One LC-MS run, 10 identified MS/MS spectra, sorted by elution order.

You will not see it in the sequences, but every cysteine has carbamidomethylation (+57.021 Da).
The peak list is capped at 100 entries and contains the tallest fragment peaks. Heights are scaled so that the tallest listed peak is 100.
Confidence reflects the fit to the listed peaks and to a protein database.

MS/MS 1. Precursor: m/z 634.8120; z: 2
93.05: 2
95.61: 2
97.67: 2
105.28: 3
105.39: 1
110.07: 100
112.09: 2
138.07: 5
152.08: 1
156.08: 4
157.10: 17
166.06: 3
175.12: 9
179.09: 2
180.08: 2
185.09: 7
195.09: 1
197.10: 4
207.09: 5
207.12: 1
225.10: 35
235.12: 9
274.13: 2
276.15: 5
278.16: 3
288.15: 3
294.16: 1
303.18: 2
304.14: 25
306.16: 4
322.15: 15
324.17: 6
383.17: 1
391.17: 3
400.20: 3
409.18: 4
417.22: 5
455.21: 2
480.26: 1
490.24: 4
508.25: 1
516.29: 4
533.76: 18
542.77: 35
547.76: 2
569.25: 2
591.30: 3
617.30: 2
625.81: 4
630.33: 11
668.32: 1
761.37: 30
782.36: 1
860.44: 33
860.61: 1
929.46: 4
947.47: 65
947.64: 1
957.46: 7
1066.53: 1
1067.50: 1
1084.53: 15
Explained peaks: y1 +R 175.12 | y2 +Q 303.18 | y3 +N 417.22 | y4 +V 516.29 | y5 +N 630.33 | y6 +M 761.37 | y7 +V 860.44 | y8 +S 947.47 | y9 +H 1084.53 | y9 2+ 542.77 | y10 2+ +P 591.30 | b2 +SP 185.09 | b3 +H 322.15 | b4 +S 409.18 | b5 +V 508.25 | b10 2+ 547.76 | y3-NH3 400.20 | y8-H2O 929.46 | y9-H2O 1066.53 | y9-NH3 1067.50 | y9-H2O 2+ 533.76 | b3-H2O 304.14 | b4-H2O 391.17 | b5-H2O 490.24 | a2 157.10 | a3 294.16 | a5 480.26 | prec-H2O 2+ 625.81 | internal HS-CO 197.10 | internal HS-H2O 207.09 | internal PH-CO 207.12 | internal HS 225.10 | internal PH 235.12 | internal HSV-H2O 306.16 | internal HSV 324.17 | internal HSVM 455.21 | H immonium 110.07 | R-NH3 immonium 112.09
Leading candidate: SPHSVMNVNQR, 99%

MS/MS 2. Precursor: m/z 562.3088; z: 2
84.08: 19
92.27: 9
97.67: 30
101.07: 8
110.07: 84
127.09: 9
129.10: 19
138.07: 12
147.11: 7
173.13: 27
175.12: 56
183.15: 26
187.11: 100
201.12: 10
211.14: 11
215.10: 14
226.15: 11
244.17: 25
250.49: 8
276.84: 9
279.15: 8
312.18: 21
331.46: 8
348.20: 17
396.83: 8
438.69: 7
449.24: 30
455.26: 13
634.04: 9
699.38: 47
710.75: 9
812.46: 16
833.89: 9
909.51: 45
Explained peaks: y1 +R 175.12 | y2 +H 312.18 | y3 +H 449.24 | y5 +HL 699.38 | y6 +L 812.46 | y7 +P 909.51 | y7 2+ 455.26 | b2 +DV 215.10 | a2 187.11 | internal PL-CO 183.15 | internal PL 211.14 | internal PLH 348.20 | H immonium 110.07
Leading candidate: DVPLHLHHR, 99%

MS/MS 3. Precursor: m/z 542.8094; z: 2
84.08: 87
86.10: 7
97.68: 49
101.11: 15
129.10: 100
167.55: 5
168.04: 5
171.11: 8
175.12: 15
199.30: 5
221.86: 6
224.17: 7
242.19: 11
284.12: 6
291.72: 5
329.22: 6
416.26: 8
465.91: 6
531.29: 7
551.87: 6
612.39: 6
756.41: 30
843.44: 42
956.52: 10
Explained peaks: y1 +R 175.12 | y3 +QL 416.26 | y4 +D 531.29 | y6 +PQ 756.41 | y7 +S 843.44 | y8 +L 956.52 | b2 +KL 242.19 | b3 +S 329.22 | b2-H2O 224.17 | a1 101.11 | K-NH3 immonium 84.08 | L/I immonium 86.10
Leading candidate: KLSPQDQLR, 99%

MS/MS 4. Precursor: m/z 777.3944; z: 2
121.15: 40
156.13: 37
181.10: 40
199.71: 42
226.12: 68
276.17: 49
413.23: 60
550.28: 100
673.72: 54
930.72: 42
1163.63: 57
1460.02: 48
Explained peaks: y2 +TR 276.17 | y3 +H 413.23 | y4 +H 550.28 | b3-H2O 226.12
Leading candidate: ATAFDEQLKHHTR, 90%

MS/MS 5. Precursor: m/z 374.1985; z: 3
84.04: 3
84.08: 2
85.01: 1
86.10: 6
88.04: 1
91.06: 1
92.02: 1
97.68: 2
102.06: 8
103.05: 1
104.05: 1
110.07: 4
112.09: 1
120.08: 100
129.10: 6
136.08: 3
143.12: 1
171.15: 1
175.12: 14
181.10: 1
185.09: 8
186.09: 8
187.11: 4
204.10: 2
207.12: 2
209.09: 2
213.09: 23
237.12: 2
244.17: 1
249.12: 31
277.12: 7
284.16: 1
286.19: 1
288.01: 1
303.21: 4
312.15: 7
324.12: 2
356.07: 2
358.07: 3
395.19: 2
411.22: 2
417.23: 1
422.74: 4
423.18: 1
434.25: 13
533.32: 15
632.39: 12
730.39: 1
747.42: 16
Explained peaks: y1 +R 175.12 | y2 +K 303.21 | y3 +M 434.25 | y4 +V 533.32 | y5 +V 632.39 | y6 +D 747.42 | y7 2+ +P 422.74 | b2 +FE 277.12 | y2-NH3 286.19 | y3-NH3 417.23 | y6-NH3 730.39 | a2 249.12 | internal PD-CO 185.09 | internal PD 213.09 | internal PDV 312.15 | internal PDVV 411.22 | E-H2O immonium 84.04 | K-NH3 immonium 84.08 | D immonium 88.04 | E immonium 102.06 | M immonium 104.05 | R-NH3 immonium 112.09 | F immonium 120.08
Leading candidate: FEPDVVMKR, 99%

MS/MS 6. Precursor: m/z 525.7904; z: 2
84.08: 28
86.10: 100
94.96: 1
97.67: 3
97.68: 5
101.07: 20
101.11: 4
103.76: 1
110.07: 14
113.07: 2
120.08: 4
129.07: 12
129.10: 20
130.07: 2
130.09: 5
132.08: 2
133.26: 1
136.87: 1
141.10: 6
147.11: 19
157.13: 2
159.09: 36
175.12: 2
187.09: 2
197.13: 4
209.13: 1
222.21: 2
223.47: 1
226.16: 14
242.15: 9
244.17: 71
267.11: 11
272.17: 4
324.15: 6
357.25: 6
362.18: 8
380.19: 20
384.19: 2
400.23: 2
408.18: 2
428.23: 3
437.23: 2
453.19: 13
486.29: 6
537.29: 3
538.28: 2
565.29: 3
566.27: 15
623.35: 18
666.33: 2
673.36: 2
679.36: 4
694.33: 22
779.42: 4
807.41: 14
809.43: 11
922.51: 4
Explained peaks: y1 +K 147.11 | y2 +P 244.17 | y3 +I 357.25 | y4 +E 486.29 | y5 +H 623.35 | y6 +W 809.43 | y7 +L 922.51 | b2 +GA 129.07 | b3 +L 242.15 | b4 +W 428.23 | b5 +H 565.29 | b6 +E 694.33 | b7 +I 807.41 | y1-H2O 129.10 | y1-NH3 130.09 | y2-H2O 226.16 | a2 101.07 | a4 400.23 | a5 537.29 | a7 779.42 | internal HE 267.11 | internal WH 324.15 | internal HEI-H2O 362.18 | internal HEI 380.19 | internal LWH 437.23 | internal WHE 453.19 | internal LWHE 566.27 | K-NH3 immonium 84.08 | L/I immonium 86.10 | K immonium 101.11 | H immonium 110.07 | W immonium 159.09
Leading candidate: GALWHEIPK, 99%

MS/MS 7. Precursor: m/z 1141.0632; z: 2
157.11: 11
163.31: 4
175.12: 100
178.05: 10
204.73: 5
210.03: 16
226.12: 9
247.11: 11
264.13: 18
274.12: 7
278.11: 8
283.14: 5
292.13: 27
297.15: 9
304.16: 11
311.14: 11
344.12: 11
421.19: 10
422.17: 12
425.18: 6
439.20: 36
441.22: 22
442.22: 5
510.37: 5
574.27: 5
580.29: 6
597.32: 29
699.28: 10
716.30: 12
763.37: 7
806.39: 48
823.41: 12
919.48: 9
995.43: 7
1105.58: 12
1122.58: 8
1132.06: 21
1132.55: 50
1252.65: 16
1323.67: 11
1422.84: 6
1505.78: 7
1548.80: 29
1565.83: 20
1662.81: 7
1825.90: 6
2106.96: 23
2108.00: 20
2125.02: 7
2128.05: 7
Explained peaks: y1 +R 175.12 | y2 +E 304.16 | y3 +H 441.22 | y4 +R 597.32 | y6 +PE 823.41 | y13 1565.83 | b2 +QY 292.13 | b3 +F 439.20 | b5 +YN 716.30 | b17 2106.96 | y1-H2O 157.11 | y4-NH3 580.29 | y6-NH3 806.39 | y7-NH3 919.48 | y9-NH3 1105.58 | y10-NH3 1252.65 | y11-NH3 1323.67 | y13-NH3 1548.80 | y14-NH3 1662.81 | y15-NH3 1825.90 | b2-H2O 274.12 | b3-H2O 421.19 | b3-NH3 422.17 | b5-NH3 699.28 | b8-NH3 995.43 | a2 264.13 | prec-H2O 2+ 1132.06 | prec-NH3 2+ 1132.55 | internal PQ 226.12 | internal YN 278.11 | internal YF-CO 283.14 | internal PQA 297.15 | internal YF 311.14 | internal FYN 425.18
Leading candidate: QYFYNPQAFSVIPERHER, 90%

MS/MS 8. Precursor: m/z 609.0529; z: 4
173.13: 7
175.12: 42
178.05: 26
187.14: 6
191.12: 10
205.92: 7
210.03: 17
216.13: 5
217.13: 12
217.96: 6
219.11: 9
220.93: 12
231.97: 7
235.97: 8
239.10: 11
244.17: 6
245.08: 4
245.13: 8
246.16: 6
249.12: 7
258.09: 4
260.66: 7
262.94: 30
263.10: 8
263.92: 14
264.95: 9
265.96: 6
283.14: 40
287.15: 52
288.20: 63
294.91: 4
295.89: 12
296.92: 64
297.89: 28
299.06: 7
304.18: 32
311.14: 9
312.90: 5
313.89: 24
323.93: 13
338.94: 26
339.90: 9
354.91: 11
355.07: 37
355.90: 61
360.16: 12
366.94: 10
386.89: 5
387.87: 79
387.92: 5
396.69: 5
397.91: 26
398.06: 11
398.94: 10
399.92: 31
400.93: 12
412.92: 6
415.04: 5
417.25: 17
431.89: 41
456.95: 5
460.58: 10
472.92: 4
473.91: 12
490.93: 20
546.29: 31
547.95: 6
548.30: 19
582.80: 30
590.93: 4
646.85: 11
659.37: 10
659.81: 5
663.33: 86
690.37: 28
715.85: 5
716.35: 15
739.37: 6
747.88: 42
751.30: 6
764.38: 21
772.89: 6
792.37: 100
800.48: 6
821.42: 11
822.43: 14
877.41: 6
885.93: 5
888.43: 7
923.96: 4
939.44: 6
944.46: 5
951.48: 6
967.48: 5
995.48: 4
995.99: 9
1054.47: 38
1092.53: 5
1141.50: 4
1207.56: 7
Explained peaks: y1 +R 175.12 | y2 +L 288.20 | y3 +E 417.25 | y4 +E 546.29 | y5 +I 659.37 | y7 +EY 951.48 | y9 2+ +GR 582.80 | y10 2+ +K 646.85 | y11 2+ +S 690.37 | y11 3+ 460.58 | y12 2+ +D 747.88 | y13 2+ +F 821.42 | y13 3+ 547.95 | y14 2+ +E 885.93 | b2 +FR 304.18 | b4 +PF 548.30 | b5 +D 663.33 | b6 +E 792.37 | b6 2+ 396.69 | b7 +F 939.44 | b8 +D 1054.47 | b9 +S 1141.50 | b15 2+ 944.46 | y12-NH3 2+ 739.37 | b2-NH3 287.15 | a6 764.38 | internal SK 216.13 | internal PF-CO 217.13 | internal DE 245.08 | internal PF 245.13 | internal FD 263.10 | internal PFD 360.16 | internal PFDEFD 751.30
Leading candidate: FRPFDEFDSKGREYIEELR, 99%

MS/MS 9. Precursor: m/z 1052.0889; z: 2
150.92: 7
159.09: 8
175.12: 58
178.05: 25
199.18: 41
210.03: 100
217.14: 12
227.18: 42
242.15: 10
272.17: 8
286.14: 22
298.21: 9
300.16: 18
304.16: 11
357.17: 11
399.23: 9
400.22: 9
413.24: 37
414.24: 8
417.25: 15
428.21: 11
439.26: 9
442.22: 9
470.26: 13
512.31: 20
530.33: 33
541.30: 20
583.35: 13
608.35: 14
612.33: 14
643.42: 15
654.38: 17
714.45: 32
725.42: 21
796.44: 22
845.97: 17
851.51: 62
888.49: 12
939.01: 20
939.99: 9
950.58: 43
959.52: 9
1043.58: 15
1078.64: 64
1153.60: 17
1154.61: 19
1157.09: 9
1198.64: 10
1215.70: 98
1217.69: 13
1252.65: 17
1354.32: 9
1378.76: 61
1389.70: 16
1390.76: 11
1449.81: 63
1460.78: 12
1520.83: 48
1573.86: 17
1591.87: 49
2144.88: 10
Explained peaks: y1 +R 175.12 | y2 +E 304.16 | y3 +L 417.25 | y4 +L 530.33 | y5 +I 643.42 | y6 +A 714.45 | y7 +H 851.51 | y8 +V 950.58 | y9 +Q 1078.64 | y10 +H 1215.70 | y10 2+ 608.35 | y11 +Y 1378.76 | y12 +A 1449.81 | y13 +A 1520.83 | y14 +A 1591.87 | y14 2+ 796.44 | y15 2+ +V 845.97 | y17 2+ +AD 939.01 | b2 +LL 227.18 | b3 +A 298.21 | b4 +D 413.24 | b5 +V 512.31 | b6 +A 583.35 | b7 +A 654.38 | b8 +A 725.42 | b9 +Y 888.49 | b11 +HQ 1153.60 | b12 +V 1252.65 | b14 +HA 1460.78 | b15 +I 1573.86 | y3-NH3 400.22 | a2 199.18 | prec-NH3 2+ 1043.58 | internal VAA 242.15 | internal ADV 286.14 | internal LAD 300.16 | internal ADVA 357.17 | internal LADV 399.23
Leading candidate: LLADVAAAYHQVHAILLER, 99%

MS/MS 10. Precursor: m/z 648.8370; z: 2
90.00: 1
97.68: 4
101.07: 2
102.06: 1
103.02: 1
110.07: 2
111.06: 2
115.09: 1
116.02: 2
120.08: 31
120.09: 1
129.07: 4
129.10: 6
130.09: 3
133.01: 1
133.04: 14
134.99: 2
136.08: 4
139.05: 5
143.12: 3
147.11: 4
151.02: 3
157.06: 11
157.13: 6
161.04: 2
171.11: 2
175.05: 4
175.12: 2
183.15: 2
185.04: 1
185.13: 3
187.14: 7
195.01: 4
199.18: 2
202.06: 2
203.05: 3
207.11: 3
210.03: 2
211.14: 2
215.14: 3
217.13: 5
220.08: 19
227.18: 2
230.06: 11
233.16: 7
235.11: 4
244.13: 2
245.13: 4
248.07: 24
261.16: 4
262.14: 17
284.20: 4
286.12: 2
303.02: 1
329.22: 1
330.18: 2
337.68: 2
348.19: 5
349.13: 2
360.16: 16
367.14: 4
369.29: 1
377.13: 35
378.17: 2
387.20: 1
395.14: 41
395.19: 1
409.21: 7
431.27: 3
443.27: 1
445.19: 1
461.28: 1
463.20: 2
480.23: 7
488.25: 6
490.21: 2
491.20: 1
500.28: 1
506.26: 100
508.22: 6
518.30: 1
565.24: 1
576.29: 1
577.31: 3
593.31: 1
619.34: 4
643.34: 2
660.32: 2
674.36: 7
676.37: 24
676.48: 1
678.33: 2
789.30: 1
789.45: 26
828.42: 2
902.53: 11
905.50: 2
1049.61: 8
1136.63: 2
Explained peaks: y1 +K 147.11 | y2 +D 262.14 | y3 +F 409.21 | y4 +P 506.26 | y5 +I 619.34 | y6 +G 676.37 | y7 +L 789.45 | y8 +I 902.53 | y9 +F 1049.61 | y10 +S 1136.63 | b2 +CS 248.07 | b3 +F 395.14 | b4 +I 508.22 | b6 +LG 678.33 | y1-H2O 129.10 | y1-NH3 130.09 | y2-H2O 244.13 | y4-H2O 488.25 | b2-H2O 230.06 | b3-H2O 377.13 | b4-H2O 490.21 | b6-H2O 660.32 | a1 133.04 | a2 220.08 | a3 367.14 | a4 480.23 | internal LG-CO 143.12 | internal LG 171.11 | internal IP-CO 183.15 | internal IL-CO 199.18 | internal SF-CO 207.11 | internal IP 211.14 | internal PF-CO 217.13 | internal IL 227.18 | internal FI-CO 233.16 | internal SF 235.11 | internal PF 245.13 | internal FI 261.16 | internal ILG 284.20 | internal SFI-H2O 330.18 | internal SFI 348.19 | internal PFD 360.16 | internal FILG 431.27 | internal SFIL 461.28 | F immonium 120.08
Leading candidate: CSFILGIPFDK, 99%

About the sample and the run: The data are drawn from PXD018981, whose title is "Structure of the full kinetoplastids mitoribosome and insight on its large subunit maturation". Species in the dataset: Leishmania tarentolae and Trypanosoma cruzi cruzi. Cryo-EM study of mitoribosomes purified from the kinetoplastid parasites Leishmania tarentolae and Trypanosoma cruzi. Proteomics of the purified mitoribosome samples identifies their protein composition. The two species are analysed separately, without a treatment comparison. Digested with trypsin. Spectra from Q Exactive, fragmentation method HCD.